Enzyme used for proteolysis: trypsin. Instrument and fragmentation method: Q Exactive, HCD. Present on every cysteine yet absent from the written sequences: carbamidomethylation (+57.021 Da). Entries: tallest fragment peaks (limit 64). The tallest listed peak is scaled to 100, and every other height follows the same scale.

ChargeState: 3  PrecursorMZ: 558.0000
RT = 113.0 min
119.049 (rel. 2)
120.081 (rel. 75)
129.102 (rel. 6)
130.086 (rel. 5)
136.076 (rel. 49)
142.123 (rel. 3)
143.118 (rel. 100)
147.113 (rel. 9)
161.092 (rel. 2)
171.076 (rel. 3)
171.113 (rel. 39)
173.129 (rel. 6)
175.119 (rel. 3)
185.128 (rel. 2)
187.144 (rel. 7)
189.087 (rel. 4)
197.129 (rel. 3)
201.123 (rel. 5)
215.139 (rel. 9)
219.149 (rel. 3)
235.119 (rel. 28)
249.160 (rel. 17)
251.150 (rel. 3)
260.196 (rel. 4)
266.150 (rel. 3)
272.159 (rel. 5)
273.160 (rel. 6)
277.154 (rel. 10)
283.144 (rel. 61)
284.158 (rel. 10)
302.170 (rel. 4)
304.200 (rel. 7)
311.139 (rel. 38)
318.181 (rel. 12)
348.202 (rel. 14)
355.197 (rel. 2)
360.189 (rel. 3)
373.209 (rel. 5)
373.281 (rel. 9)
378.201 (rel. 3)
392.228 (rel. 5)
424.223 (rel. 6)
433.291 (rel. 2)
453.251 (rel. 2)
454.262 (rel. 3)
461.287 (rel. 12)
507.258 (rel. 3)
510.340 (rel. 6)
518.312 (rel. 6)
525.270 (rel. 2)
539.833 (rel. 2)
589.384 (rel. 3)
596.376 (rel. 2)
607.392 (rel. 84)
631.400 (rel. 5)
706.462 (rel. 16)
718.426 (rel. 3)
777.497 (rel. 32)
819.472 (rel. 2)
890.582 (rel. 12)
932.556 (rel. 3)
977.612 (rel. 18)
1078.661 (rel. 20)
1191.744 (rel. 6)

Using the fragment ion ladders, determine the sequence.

The precursor's neutral mass is 1670.978 Da, given m/z 558.0000 and charge 3+.

y ladder, read from the C-terminal end, beginning with water plus a proton (19.018):
y1 147.113: +128.095 = K
y2 260.196: +113.083 = L/I
y3 373.281: +113.085 = L/I
y4 510.340: +137.059 = H
y5 607.392: +97.052 = P
y6 706.462: +99.070 = V
y7 777.497: +71.035 = A
y8 890.582: +113.085 = L/I
y9 977.612: +87.030 = S
y10 1078.661: +101.049 = T
y11 1191.744: +113.083 = L/I
The gap from the last y ion to the whole peptide (MH+) is 480.24, which corresponds to residues left unassigned

b fragments, read from the N-terminus, starting with one proton (1.007):
b2 171.113: +170.106 = perhaps A + V, or G + L/I (order unknown)
b3 318.181: +147.068 = F

From b 318.181, y 1191.744 and the neutral mass: 163.07 = Y

These steps get as far as <170.106>FYLTSLAVPHLLK, leaving the gaps open. Read L as L or I.

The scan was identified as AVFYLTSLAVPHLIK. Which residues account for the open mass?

The gap of 170.106 is AV, calculated 170.106.
Its calculated mass is 1670.976 Da, and the precursor gives 1670.978.

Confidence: almost certain, 99%
Marked peaks: 143.118 -> a2, 607.392 -> y5, 120.081 -> Imm-F, 283.144 -> internal FY-CO, 136.076 -> Imm-Y, 171.113 -> b2, 311.139 -> internal FY, 777.497 -> y7, 235.119 -> internal PH, 1078.661 -> y10, 977.612 -> y9, 249.160 -> internal YL-CO, 706.462 -> y6, 348.202 -> internal PHL, 890.582 -> y8, 461.287 -> internal PHLI, 318.181 -> b3, 284.158 -> internal LTS-H2O, 277.154 -> internal YL, 373.281 -> y3, 147.113 -> y1, 215.139 -> internal LT, 304.200 -> y5^2, 187.144 -> y3^2, 1191.744 -> y11, 129.102 -> y1-H2O, 510.340 -> y4, 173.129 -> internal SL-CO, 424.223 -> internal FYL, 201.123 -> internal SL, 272.159 -> internal SLA, 373.209 -> internal TSLA, 130.086 -> y1-NH3, 260.196 -> y2, 302.170 -> internal LTS, 189.087 -> internal TS, 378.201 -> internal YLT, 360.189 -> internal YLT-H2O, 251.150 -> internal HL, 197.129 -> internal VP, 171.076 -> internal TS-H2O, 161.092 -> internal TS-CO, 525.270 -> internal FYLT, 185.128 -> internal LA, 539.833 -> y10^2, 596.376 -> y11^2